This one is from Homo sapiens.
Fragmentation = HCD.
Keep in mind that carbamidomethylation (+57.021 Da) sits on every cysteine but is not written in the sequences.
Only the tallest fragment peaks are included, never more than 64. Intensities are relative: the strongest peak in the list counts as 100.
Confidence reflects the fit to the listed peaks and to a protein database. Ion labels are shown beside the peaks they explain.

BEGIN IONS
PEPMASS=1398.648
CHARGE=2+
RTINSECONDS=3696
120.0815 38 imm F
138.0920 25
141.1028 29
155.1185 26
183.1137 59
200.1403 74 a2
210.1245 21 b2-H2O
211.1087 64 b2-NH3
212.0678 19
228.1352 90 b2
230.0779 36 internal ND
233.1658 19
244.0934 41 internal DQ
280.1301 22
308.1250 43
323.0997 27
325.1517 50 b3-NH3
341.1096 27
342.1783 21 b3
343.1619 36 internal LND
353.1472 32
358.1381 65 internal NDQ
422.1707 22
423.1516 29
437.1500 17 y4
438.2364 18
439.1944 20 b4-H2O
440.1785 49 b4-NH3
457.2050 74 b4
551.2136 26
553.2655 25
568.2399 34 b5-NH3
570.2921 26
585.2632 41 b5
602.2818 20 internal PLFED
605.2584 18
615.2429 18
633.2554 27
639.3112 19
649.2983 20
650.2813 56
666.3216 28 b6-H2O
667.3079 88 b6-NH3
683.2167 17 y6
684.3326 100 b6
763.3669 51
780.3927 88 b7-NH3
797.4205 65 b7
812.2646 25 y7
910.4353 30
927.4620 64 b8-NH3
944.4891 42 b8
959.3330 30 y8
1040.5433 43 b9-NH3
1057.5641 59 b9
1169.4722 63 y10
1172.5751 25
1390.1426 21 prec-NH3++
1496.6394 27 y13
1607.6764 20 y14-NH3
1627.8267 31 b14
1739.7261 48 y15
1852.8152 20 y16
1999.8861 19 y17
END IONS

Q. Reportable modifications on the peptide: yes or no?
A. The answer is no.

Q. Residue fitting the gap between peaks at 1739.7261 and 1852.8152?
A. That is a gap of 113.0891, so it matches leucine or isoleucine (L/I) (residue mass 113.0841).

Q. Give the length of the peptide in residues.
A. 24 residues in total.

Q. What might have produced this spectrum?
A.
1. NLNDQVLFIDQGNRPLFEDMTDSD 0.99

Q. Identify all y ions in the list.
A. y4, y6, y7, y8, y10, y13, y15, y16 and y17.

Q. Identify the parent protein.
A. Interleukin-18 (IL18, Q14116), residues 50 to 73.

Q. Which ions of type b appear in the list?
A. b2, b3, b4, b5, b6, b7, b8, b9 and b14.

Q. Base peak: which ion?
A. Ion b6 is the peak at m/z 684.3326: the first 6 residues (NLNDQV), charge 1+.